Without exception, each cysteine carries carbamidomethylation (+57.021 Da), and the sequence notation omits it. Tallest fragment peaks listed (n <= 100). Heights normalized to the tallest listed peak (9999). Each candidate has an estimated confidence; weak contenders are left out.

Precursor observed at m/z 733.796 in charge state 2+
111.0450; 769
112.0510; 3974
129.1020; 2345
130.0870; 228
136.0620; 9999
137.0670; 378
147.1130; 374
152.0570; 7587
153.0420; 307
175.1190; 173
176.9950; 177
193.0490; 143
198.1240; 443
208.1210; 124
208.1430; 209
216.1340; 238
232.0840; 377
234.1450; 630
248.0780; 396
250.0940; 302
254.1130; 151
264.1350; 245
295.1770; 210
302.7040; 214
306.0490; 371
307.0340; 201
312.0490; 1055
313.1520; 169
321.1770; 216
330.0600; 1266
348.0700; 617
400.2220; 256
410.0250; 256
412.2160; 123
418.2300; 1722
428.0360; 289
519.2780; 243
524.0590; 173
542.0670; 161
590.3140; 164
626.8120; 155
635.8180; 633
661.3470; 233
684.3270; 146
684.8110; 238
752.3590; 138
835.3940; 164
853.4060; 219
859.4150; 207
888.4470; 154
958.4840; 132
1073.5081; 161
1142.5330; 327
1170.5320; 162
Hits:
* KS(+79.97)DVS(+79.97)EAATPSSK [90%]
Modified residues: phosphorylation on S2 and phosphorylation on S5
Formula: C53H93N15O29P2
Monoisotopic mass: 1465.5739 Da
Matched intensity: 20%
Backbone bonds with an ion: 7 of 12
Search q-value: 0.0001
Order not shown by the fragments: K1-E6
Fragment matches:
129.1020  y(1)-H2O
418.2300  y(4)
234.1450  y(2)
198.1240  b(2)-H3PO4
147.1130  y(1)
400.2220  y(4)-H2O
519.2780  y(5)
216.1340  y(2)-H2O
684.8110  precursor-H3PO4++
661.3470  y(7)
130.0870  y(1)-NH3
321.1770  y(3)
859.4150  y(9)-H3PO4
313.1520  b(3)-H3PO4
590.3140  y(6)
1073.5081  y(11)-H3PO4
958.4840  y(10)-H3PO4
412.2160  b(4)-H3PO4

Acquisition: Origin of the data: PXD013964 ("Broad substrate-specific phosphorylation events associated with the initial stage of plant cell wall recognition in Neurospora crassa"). The biological source of the sample is Neurospora crassa. Recorded for this sample: strain: FGSC 2489; genotype: wild type; medium: Vogel's salts, pre-grown on 2% sucrose; treatment: cellobiose; dose: 0.5%; time: 2 minute; extract: IMAC phosphopeptide enrichment. Proteins were cut into peptides with trypsin. The mass spectrometer was Q Exactive.